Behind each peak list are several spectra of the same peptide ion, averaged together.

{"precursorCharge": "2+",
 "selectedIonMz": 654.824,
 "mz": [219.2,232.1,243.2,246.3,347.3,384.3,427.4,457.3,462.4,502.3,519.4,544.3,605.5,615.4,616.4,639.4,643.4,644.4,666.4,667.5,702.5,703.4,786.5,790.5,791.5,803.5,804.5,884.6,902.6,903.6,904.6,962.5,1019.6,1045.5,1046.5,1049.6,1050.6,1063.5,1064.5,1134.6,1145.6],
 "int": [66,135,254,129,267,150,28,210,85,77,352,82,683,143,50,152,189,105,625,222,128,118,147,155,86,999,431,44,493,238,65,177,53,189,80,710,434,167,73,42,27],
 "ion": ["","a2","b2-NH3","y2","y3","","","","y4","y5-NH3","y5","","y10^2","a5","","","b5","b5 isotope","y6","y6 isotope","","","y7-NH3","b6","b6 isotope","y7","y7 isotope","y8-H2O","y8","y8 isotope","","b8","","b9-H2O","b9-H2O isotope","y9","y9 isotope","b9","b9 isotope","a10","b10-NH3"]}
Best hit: VC(+57.02)FVHFGDTVK
Reliability: 99%
Modified residues: carbamidomethylation on C2 | Formula: C60H89N15O16S | Matched intensity: 88% | Bond coverage: 9 of 10

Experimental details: The sample is from Zea mays. Frag. method: HCD. Fragment m/z values are accurate only to about 0.5.